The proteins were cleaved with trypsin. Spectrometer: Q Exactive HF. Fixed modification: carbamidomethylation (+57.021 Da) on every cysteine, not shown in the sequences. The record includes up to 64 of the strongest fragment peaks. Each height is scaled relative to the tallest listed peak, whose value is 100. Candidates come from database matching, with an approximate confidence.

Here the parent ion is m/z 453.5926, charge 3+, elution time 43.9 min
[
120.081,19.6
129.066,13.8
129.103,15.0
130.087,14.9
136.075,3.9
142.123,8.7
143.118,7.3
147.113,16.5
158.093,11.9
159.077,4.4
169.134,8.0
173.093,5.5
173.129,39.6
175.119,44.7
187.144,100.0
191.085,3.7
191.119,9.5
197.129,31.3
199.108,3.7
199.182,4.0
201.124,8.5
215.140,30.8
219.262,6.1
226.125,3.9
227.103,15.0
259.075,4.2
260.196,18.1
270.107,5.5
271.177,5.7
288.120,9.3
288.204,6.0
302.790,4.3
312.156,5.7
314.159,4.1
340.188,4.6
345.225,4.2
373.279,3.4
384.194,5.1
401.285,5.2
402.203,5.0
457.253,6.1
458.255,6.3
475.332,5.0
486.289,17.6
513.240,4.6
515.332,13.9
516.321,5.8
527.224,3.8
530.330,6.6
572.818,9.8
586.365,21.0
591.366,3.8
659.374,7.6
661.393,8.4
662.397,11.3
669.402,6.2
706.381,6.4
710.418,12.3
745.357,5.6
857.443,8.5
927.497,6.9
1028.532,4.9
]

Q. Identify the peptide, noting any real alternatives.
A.
  TIVTEREELLR, confident, 99%

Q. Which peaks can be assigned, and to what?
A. y1 = 175.119 | y2 = 288.204 | y3 = 401.285 | y4 = 530.330 | y5 = 659.374 | y9(2+) = 572.818 | b2 = 215.140 | y1-NH3 = 158.093 | y2-NH3 = 271.177 | y7-NH3 = 927.497 | y8-NH3 = 1028.532 | b2-H2O = 197.129 | a2 = 187.144

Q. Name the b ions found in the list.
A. b2.

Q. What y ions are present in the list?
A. y1, y2, y3, y4, y5 and y9.

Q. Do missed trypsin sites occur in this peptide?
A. The peptide has 1, after R6.